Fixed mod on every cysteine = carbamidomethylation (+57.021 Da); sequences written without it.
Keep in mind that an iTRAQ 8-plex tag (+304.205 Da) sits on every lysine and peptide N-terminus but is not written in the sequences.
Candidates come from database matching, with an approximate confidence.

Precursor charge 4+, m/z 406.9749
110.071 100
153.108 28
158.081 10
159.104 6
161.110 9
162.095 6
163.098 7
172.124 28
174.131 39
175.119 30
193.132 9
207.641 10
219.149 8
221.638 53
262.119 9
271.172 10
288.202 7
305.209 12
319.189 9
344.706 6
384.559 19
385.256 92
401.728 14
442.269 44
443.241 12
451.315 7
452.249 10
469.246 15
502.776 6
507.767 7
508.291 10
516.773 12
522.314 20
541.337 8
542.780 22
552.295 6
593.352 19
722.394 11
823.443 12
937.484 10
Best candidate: HVFNTEAHPLR, 0.99
Modified residues: only the fixed ones
Monoisotopic mass: 1623.8788 Da
Precursor mass error: -5.1 ppm
Matched intensity: 71%
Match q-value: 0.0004
Organism: Phaeodactylum tricornutum
Stretches of unproven order: none
Peak labels: 110.07: H immonium, 385.26: y3, 221.64: b1(2+), 442.27: b1, 175.12: y1, 542.78: y9(2+), 522.31: y4, 593.35: y5, 469.25: y8(2+), 401.73: b4(2+), 516.77: b6(2+), 823.44: y7, 443.24: b5-H2O(2+), 722.39: y6, 271.17: b2(2+), 937.48: y8, 452.25: b5(2+), 193.13: y3(2+), 262.12: int FN, 541.34: b2, 507.77: b6-H2O(2+), 288.20: y2, 344.71: b3(2+), 552.30: b7(2+)

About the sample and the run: Sample origin: Phaeodactylum tricornutum. Trypsin digestion, iTRAQ 8-plex labelling, fractionation, IMAC phosphopeptide enrichment for phospho runs, LC-MS/MS on LTQ Orbitrap Velos or Velos Pro. The sample: material: cells. Cleavage enzyme: trypsin. Spectrometer: LTQ Orbitrap Velos.